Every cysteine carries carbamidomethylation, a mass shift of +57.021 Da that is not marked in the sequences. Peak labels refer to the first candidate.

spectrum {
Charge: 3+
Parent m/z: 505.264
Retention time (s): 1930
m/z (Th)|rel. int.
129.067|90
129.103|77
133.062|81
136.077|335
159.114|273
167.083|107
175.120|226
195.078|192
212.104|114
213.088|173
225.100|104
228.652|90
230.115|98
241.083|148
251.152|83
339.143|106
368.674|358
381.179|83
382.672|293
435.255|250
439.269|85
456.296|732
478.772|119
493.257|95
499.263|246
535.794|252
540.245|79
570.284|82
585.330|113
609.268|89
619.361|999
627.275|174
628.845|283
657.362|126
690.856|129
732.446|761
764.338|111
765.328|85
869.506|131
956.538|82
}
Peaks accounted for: 175.120 is y1 +R, 456.296 is y4 +PAI, 228.652 is y4²⁺, 619.361 is y5 +Y, 732.446 is y6 +I, 869.506 is y7 +H, 435.255 is y7²⁺, 956.538 is y8 +S, 478.772 is y8²⁺, 535.794 is y9²⁺ +N, 585.330 is y10²⁺ +V, 628.845 is y11²⁺ +S, 439.269 is y4-NH3, 241.083 is b2-NH3, 540.245 is b5-H2O, 627.275 is b6-H2O, 764.338 is b7-H2O, 765.328 is b7-NH3, 382.672 is b7-H2O²⁺, 230.115 is a2, 499.263 is precursor-H2O³⁺, 225.100 is int(SH), 251.152 is int(HI), 339.143 is int(NSH), 136.077 is Y immonium
Rank 1: QESVNSHIYPAIR
P(correct): 99%
Molecular formula: C66H104N20O21
Monoisotopic mass: 1512.7685 Da
Bond coverage: 9 of 12
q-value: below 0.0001
Source protein: Uncharacterized protein LOC113496134 (LOC113496134, A0A7E5VRY9)
Protein positions: 256-268
Species: Trichoplusia ni
Order taken from the database: Q1-E2, P10-I12

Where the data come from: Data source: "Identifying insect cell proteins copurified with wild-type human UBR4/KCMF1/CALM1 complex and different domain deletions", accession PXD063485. Organism(s): Trichoplusia ni. Human UBR4/KCMF1/CALM1 E4 ubiquitin ligase complexes (wild type and deletions of the KCMF1 ZZ-DZB domain, the UBR4 BS2 domain or the UBR4 UBL domain) were purified from insect cells. LC-MS identified insect proteins that copurify with the complexes, looking for proteins lost on domain deletion. Digests with three proteases were used to map the native N-termini of the copurified proteins. Each run is a combined search result covering several complex variants. Sample conditions: strain: High Five cells; material: purified recombinant human UBR4/KCMF1/CALM1 complex with copurified insect proteins; extract: HisTrap affinity and size-exclusion purification. The peptides result from digestion with trypsin. The peptide ions were fragmented by HCD; the mass spectrometer was Orbitrap Exploris 480.